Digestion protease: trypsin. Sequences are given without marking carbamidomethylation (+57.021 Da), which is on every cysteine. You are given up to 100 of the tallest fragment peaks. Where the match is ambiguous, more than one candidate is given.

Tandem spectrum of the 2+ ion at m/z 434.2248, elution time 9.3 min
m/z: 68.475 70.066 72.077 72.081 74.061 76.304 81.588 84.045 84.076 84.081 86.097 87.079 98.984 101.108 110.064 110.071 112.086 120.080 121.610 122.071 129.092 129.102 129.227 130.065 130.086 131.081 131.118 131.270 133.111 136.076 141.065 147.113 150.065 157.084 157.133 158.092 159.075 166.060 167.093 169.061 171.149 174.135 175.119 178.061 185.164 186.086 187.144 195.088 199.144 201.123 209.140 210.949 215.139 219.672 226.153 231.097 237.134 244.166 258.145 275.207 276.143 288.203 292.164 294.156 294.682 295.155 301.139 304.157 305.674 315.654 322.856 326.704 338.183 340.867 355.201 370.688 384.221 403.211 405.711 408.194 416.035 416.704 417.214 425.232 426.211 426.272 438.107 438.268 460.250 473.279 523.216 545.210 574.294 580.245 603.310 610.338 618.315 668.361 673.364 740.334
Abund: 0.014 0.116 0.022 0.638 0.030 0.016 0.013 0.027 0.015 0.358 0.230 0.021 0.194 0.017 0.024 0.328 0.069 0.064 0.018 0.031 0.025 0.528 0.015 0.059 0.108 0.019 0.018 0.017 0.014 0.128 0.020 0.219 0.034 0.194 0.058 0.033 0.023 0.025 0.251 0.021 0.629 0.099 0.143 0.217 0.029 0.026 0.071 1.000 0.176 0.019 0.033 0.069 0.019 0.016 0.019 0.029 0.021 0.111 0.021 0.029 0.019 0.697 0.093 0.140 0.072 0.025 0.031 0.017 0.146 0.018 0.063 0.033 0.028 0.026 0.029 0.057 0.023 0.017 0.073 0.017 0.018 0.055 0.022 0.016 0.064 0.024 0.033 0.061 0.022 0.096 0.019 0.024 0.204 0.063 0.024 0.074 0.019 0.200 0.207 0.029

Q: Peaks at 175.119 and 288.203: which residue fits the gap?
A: The two peaks differ by 113.084; this matches leucine or isoleucine (L/I), residue mass 113.084.

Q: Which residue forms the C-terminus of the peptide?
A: R, that is, arginine.

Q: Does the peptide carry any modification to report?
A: No modifications to list.

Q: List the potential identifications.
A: GHVNGDLR
Probability correct: 99%

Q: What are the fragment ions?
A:
* 72.081 = immonium V
* 86.097 = immonium L/I
* 110.071 = immonium H
* 112.086 = immonium R-NH3
* 158.092 = y1-NH3
* 167.093 = a2
* 175.119 = y1
* 195.088 = b2
* 209.140 = internal-HV-CO
* 237.134 = internal-HV
* 276.143 = b3-H2O
* 288.203 = y2
* 294.156 = b3
* 405.711 = y7²⁺
* 408.194 = b4
* 460.250 = y4
* 574.294 = y5
* 580.245 = b6
* 673.364 = y6